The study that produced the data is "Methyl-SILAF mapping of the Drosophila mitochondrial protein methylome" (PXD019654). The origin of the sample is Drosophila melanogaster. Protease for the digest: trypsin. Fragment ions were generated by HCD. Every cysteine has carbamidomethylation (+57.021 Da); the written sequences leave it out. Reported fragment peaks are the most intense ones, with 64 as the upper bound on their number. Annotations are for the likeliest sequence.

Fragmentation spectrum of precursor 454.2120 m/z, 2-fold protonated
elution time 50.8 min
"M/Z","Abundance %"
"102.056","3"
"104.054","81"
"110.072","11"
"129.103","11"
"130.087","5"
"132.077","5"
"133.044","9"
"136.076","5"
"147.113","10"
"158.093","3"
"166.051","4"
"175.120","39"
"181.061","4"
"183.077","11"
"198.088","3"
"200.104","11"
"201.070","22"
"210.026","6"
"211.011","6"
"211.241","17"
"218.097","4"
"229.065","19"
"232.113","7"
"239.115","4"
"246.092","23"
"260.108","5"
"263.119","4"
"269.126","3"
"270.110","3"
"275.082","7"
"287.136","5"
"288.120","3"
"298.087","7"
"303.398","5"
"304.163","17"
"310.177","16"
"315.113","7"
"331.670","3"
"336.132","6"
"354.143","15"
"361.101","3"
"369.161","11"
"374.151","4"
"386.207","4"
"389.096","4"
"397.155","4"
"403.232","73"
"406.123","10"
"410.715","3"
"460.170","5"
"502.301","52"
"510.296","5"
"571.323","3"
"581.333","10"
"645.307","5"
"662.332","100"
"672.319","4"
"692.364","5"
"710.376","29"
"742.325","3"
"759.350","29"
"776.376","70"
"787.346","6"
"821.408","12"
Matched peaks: y5 662.332, imm M 104.054, y3 403.232, y6 776.376, y4 502.301, y1 175.120, y6-NH3 759.350, b2 246.092, b2-NH3 229.065, y2 304.163, b3 406.123, imm C(cam) 133.044, int CV-CO 232.113, int NC 275.082, y5-NH3 645.307, y2-NH3 287.136, int CV 260.108, b3-NH3 389.096, y3-NH3 386.207, int NCV 374.151, a2 218.097, y1-NH3 158.093, y5++ 331.670, imm E 102.056
Assignment: MNCVVER - confident
Mods: only the fixed ones
Formula: C35H62N12O12S2
Precursor mass error: +4.7 ppm
Matched intensity: 66%
Cleavages seen: 6 of 6
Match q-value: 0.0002
Neutral mass: 906.409 Da
Stretches of unproven order: none